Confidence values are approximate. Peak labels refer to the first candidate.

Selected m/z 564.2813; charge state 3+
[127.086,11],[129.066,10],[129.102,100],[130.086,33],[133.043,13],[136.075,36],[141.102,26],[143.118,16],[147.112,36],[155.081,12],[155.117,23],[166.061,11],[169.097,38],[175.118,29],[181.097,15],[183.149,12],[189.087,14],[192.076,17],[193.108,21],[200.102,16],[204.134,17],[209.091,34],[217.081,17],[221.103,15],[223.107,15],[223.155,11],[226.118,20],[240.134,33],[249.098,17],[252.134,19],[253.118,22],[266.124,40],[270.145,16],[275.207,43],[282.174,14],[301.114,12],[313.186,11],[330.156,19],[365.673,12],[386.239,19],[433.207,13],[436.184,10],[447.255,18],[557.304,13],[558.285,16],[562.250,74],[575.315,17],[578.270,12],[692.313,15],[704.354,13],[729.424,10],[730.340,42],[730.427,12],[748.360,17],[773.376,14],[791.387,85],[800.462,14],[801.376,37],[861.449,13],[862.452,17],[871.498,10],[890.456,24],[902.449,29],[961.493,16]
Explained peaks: 147.112: y1 +K, 275.207: y2 +K, 447.255: y4 +GD, 575.315: y5 +Q, 704.354: y6 +E, 791.387: y7 +S, 890.456: y8 +V, 961.493: y9 +A, 270.145: b2 +(+26.02)-DK, 433.207: b3 +Y, 562.250: b4 +E, 330.156: b5 2+ +P, 730.340: b6 +A, 365.673: b6 2+, 801.376: b7 +A, 129.102: y1-H2O, 130.086: y1-NH3, 557.304: y5-H2O, 773.376: y7-H2O, 252.134: b2-H2O, 253.118: b2-NH3, 141.102: int PA-CO, 169.097: int PA, 189.087: int SE-CO, 217.081: int SE, 240.134: int PAA, 301.114: int QGD, 136.075: Y immonium
Possible peptides:
1. (+26.02)-DKYEPAAVSEQGDKK	very likely
PTMs: an acetaldehyde adduct on the N-terminus
Calculated mass: 1689.8210 Da
Error: +0.6 ppm
Bond coverage: 12 of 14
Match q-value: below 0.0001
Source protein: Sodium/potassium-transporting ATPase subunit alpha-1 (ATP1A1, P05023)
Residues: 8-22
Species: Homo sapiens
Measured neutral mass: 1689.822 Da

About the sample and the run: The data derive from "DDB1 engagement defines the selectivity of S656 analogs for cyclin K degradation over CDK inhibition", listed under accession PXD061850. Species of origin: Homo sapiens. The sample: strain: OCI-AML5; material: cells. Protease for the digest: trypsin. Instrument: Q Exactive HF, HCD.